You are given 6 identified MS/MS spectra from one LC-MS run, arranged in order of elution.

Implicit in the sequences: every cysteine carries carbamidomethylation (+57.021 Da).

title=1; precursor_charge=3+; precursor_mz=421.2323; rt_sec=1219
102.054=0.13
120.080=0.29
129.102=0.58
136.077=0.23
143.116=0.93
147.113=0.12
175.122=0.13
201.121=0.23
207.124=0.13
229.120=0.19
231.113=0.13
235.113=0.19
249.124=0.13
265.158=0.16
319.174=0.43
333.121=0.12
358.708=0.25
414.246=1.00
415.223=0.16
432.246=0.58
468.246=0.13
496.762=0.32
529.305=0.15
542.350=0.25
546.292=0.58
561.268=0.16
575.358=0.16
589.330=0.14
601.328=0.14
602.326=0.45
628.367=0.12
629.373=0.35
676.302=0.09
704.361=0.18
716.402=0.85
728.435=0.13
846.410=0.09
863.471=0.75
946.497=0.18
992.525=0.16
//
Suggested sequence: GIVEFSSKPAAR (99%)
Chemical formula: C56H92N16O17 | Explained intensity: 59% | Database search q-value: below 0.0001 | Order not shown by the fragments: G1-V3, P9-A11
Peak identities:
* 175.122 = y1
* 414.246 = y4
* 542.350 = y5
* 629.373 = y6
* 716.402 = y7
* 358.708 = y7++
* 863.471 = y8
* 432.246 = y8++
* 992.525 = y9
* 496.762 = y9++
* 546.292 = b5
* 143.116 = a2
* 229.120 = internal-VE
* 102.054 = Imm-E
* 120.080 = Imm-F

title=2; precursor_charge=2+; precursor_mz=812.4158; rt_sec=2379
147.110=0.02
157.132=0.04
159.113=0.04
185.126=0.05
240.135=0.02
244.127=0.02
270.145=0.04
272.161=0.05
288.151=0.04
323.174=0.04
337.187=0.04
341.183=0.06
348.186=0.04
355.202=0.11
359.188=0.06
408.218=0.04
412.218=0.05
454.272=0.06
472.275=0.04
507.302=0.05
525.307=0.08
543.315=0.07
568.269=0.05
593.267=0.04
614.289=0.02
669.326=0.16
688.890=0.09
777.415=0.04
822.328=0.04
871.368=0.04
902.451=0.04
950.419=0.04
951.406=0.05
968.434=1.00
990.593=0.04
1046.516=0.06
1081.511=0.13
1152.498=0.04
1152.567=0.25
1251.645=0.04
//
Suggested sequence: AISTVALPSDTGYNSK (99%)
Chemical formula: C70H114N18O26 | Explained intensity: 71% | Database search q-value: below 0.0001 | Order not shown by the fragments: A1-I2, S9-D10, G12-Y13, N14-K16
Peak identities:
* 348.186 = y3
* 568.269 = y5
* 669.326 = y6
* 871.368 = y8
* 968.434 = y9
* 1081.511 = y10
* 1152.567 = y11
* 1251.645 = y12
* 185.126 = b2
* 272.161 = b3
* 472.275 = b5
* 543.315 = b6
* 950.419 = y9-H2O
* 951.406 = y9-NH3
* 355.202 = b4-H2O
* 454.272 = b5-H2O
* 525.307 = b6-H2O
* 157.132 = a2

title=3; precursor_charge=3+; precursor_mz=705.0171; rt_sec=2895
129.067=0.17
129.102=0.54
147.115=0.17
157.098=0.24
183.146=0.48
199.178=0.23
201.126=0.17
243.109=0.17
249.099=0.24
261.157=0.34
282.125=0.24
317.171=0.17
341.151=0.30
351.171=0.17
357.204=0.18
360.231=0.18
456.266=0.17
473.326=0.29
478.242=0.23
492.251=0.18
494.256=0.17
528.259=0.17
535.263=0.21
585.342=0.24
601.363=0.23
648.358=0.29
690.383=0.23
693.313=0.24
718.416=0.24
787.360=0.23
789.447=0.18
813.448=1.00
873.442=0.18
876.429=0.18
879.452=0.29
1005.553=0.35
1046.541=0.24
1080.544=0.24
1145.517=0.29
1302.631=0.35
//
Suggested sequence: GVPLSGHVGFDSM(ox)PDQLVNK (90%)
Chemical formula: C92H145N25O30S | Explained intensity: 34% | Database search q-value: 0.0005 | Protein match: Septin-6 (LOC109102251, A0A8C2HLK7) | Order not shown by the fragments: G1-V2, P3-H7, V8-M13, P14-D15, Q16-L17
Peak identities:
* 147.115 = y1
* 261.157 = y2
* 360.231 = y3
* 601.363 = y5
* 813.448 = y7
* 157.098 = b2
* 648.358 = b7
* 1145.517 = y10-NH3
* 129.102 = a2
* 341.151 = internal-PDQ

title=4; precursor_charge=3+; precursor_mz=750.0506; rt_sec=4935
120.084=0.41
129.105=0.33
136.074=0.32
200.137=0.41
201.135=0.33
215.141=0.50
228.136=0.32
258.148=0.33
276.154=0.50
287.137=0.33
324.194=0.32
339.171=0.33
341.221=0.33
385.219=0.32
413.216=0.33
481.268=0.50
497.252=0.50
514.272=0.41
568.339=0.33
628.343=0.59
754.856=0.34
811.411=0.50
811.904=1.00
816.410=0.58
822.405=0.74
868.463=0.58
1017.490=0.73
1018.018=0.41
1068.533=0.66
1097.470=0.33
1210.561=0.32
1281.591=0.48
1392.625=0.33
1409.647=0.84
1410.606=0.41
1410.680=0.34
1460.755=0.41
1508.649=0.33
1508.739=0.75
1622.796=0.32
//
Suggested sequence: ITGQNILVQALCDFRQDEK (99%)
Chemical formula: C96H158N28O32S | Explained intensity: 49% | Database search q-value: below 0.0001 | Order not shown by the fragments: I1-T2, G3-N5, C12-D13, F14-D17, E18-K19
Peak identities:
* 276.154 = y2
* 822.405 = y6
* 1097.470 = y8
* 1210.561 = y9
* 1281.591 = y10
* 1409.647 = y11
* 1508.739 = y12
* 754.856 = y12++
* 811.411 = y13++
* 1017.490 = y17++
* 215.141 = b2
* 514.272 = b5
* 258.148 = y2-H2O
* 1392.625 = y11-NH3
* 228.136 = internal-NI
* 287.137 = internal-TGQ
* 341.221 = internal-NIL
* 413.216 = internal-GQNI
* 120.084 = Imm-F

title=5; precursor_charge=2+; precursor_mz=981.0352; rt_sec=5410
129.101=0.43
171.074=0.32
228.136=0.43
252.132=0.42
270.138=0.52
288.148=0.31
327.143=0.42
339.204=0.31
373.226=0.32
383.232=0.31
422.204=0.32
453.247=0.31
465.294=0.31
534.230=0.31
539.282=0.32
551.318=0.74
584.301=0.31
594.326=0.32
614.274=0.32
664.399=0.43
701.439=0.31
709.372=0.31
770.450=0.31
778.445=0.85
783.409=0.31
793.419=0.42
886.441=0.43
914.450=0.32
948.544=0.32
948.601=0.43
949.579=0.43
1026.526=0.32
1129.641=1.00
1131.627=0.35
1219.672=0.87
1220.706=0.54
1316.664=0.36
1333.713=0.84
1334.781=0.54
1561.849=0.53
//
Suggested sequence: VSTLNINGDVAVNLSGFLK (90%)
Chemical formula: C87H145N23O28 | Explained intensity: 32% | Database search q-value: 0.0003 | Protein match: Uncharacterized protein lgals4 isoform X3 (lgals4, A0A9R0BDJ3) | Order not shown by the fragments: V1-I6, G8-D9, A11-V12, S15-K19
Peak identities:
* 551.318 = y5
* 664.399 = y6
* 778.445 = y7
* 948.544 = y9
* 1219.672 = y12
* 1333.713 = y13
* 914.450 = b9
* 129.101 = y1-H2O
* 1316.664 = y13-NH3
* 383.232 = b4-H2O

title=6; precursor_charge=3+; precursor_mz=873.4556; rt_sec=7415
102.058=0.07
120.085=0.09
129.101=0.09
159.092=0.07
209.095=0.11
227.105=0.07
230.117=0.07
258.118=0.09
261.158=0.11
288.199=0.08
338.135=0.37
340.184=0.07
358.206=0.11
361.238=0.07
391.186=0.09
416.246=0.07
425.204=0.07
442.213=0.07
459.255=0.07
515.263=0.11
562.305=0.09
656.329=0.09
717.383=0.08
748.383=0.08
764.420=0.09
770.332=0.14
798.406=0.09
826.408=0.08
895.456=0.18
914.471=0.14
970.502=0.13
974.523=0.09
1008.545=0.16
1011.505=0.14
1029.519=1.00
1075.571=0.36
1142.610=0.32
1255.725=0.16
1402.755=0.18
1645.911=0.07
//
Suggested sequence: EPELPLFFGWFLLPEEEERIK (90%)
Chemical formula: C127H184N26O34 | Explained intensity: 64% | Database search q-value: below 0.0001 | Order not shown by the fragments: E1-P2, E3-L4, P5-L6, F7-W10, F11-L12, P14-K21
Peak identities:
* 1029.519 = y8
* 515.263 = y8++
* 1142.610 = y9
* 1402.755 = y11
* 970.502 = y15++
* 1075.571 = y17++
* 227.105 = b2
* 129.101 = y1-H2O
* 914.471 = y7-H2O
* 1011.505 = y8-H2O
* 209.095 = b2-H2O
* 338.135 = b3-H2O
* 261.158 = internal-LF
* 340.184 = internal-PEL
* 562.305 = internal-PLFFG
* 748.383 = internal-PLFFGW
* 770.332 = internal-PEEEER
* 159.092 = Imm-W

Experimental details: Organism of origin: Cyprinus carpio. The sample: material: skin mucus; treatment: Ichthyophthirius multifiliis exposure by cohabitation; time: 1 day post-exposure; group: exposed 1 day. Digestion was done with trypsin. Instrument used: TripleTOF 5600.